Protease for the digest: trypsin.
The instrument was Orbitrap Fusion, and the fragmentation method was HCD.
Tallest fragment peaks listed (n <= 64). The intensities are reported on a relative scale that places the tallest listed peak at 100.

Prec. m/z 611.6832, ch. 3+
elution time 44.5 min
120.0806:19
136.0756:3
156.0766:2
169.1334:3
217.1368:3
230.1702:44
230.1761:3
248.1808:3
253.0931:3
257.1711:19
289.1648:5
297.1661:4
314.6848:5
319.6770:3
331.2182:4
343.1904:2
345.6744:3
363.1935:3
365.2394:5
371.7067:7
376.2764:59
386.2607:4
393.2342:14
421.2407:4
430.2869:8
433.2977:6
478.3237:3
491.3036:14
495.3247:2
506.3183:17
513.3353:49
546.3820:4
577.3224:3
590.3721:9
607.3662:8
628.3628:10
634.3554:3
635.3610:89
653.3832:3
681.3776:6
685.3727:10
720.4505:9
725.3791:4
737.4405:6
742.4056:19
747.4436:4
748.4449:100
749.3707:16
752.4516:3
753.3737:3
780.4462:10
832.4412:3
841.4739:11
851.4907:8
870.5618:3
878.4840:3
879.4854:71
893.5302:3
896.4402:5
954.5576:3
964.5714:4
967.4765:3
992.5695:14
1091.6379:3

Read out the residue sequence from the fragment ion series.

At charge 3+, a precursor m/z of 611.6832 gives a neutral mass of 1832.028 Da.

y series, read from the C-terminus, beginning at water plus a proton (19.018):
y1 376.2764: +357.2586 = K(+229.16)
y2 513.3353: +137.0589 = H
y3 628.3628: +115.0275 = D
y4 742.4056: +114.0428 = N
y5 841.4739: +99.0683 = V
y6 954.5576: +113.0837 = L/I
Step from the last y ion to MH+: 878.48 = a stretch that the mass alone does not identify

b series, read from the N-terminus, starting from a proton (1.007):
b1 393.2342: +392.2269 = Y with the terminal +229.16
b2 506.3183: +113.0841 = L/I
b3 635.3610: +129.0427 = E
b4 748.4449: +113.0839 = L/I
b5 879.4854: +131.0405 = M
b6 992.5695: +113.0841 = L/I
b7 1091.6379: +99.0684 = V

The sequence assigned to this spectrum is [+229.1629]-YLELMIVNDHK[+229.1629], and its computed mass is 1832.027 Da. The ladders do not distinguish L from I.

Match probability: 0.99
Peak labels: {"immonium Y": 136.0756, "cleaved tag": 230.1702, "internal DH": 253.0931, "y2(2+)": 257.1711, "y3(2+)": 314.6848, "y4-NH3(2+)": 363.1935, "a1": 365.2394, "y4(2+)": 371.7067, "y1": 376.2764, "b1": 393.2342, "y5(2+)": 421.2407, "a2": 478.3237, "y2-H2O": 495.3247, "b2": 506.3183, "y2": 513.3353, "a3": 607.3662, "y3": 628.3628, "b3": 635.3610, "a4": 720.4505, "y4-NH3": 725.3791, "y4": 742.4056, "b4": 748.4449, "y5": 841.4739, "a5": 851.4907, "b5": 879.4854, "y6": 954.5576, "a6": 964.5714, "b6": 992.5695, "b7": 1091.6379}